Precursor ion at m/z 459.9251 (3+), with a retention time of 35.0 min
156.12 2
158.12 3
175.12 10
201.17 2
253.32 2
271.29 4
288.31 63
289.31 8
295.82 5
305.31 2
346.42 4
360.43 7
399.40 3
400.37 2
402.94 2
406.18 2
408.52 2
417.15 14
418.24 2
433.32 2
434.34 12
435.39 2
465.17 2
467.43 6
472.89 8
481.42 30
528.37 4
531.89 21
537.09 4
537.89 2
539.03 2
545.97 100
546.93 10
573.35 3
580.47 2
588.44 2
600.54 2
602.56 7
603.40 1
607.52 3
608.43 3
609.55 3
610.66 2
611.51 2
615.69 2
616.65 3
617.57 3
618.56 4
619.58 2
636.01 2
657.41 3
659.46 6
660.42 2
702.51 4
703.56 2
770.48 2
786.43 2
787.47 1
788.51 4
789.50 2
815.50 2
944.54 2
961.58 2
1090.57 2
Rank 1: (+304.21)-ERELEEIR (likely); (+304.21)-ERELEELR (unlikely)
Observed mass: 1376.753 Da
Marked peaks, assuming the first: y1-NH3 = 158.12 | y1 = 175.12 | y2-NH3 = 271.29 | y2 = 288.31 | b2²⁺ = 295.82 | b3²⁺ = 360.43 | y3-H2O = 399.40 | b4²⁺ or y3 = 417.15 | b1 = 434.34 | b1 isotope = 435.39 | b5²⁺ = 481.42 | y4-H2O = 528.37 | b6²⁺ = 545.97 | b7²⁺ = 602.56 | y5 = 659.46 | y5 isotope = 660.42 | b3-NH3 = 702.51 | b3-NH3 isotope = 703.56 | y6-H2O = 770.48 | y6 = 788.51 | y6 isotope = 789.50 | b5 = 961.58 | b6 = 1090.57

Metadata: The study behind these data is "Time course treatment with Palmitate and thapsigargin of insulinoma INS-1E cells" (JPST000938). Species: Rattus rattus. Conditions of this sample: material: INS-1E insulinoma cells; strain: INS-1E. Proteins were cut into peptides with trypsin. Instrument used: LTQ Orbitrap Velos. Fragmentation used: CID. Fragment tolerance: 0.5 m/z.